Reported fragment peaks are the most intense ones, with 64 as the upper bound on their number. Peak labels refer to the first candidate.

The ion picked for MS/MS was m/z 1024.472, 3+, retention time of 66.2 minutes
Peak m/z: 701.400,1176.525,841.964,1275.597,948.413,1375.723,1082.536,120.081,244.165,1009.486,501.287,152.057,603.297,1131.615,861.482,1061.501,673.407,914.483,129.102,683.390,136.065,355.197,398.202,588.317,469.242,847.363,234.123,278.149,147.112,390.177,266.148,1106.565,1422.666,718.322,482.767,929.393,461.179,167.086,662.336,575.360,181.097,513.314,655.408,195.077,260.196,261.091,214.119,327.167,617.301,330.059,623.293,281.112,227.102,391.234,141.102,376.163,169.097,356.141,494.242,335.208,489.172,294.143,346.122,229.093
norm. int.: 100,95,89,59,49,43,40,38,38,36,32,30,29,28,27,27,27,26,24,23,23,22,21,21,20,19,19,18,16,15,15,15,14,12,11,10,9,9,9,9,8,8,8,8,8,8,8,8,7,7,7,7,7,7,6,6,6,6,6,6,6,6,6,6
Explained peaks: y1 +K = 147.112, y2 +P = 244.165, y5 +TEE = 603.297, y6 +D = 718.322, y7 +E = 847.363, y8 +T = 948.413, y9 +L = 1061.501, y10 +D = 1176.525, y11 +V = 1275.597, y12 +F = 1422.666, b5 = 501.287, b6 +S = 588.317, b7 +I = 701.400, y1-H2O = 129.102, y3-H2O = 355.197, b7-H2O = 683.390, b10-H3PO4^2+ = 482.767, b13-H3PO4^2+ = 662.336, a7 = 673.407, EP internal = 227.102, NN internal = 229.093, ME internal = 261.091, TED internal = 346.122, NNF internal = 376.163, PS[Phospho]PV internal = 461.179, MENN internal = 489.172, imm F = 120.081
Interpretation: KAMGISIPS[Phospho]PVMENNFVDLTEDTEEPK
ID confidence: 0.99
Elemental formula: C129H208N31O49PS2; Theoretical neutral mass: 3070.3916 Da; Cleavages seen: 13 of 26; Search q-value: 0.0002; Protein's organism: Homo sapiens; Neutral mass: 3070.394 Da; Order taken from the database: K1-I5, P8-N15, T23-E25

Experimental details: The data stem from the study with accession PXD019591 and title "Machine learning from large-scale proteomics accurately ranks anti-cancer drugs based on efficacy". Species of origin: Homo sapiens. Recorded for this sample: material: cancer cell line. Cleaved with trypsin. The instrument in this experiment was Q Exactive Plus.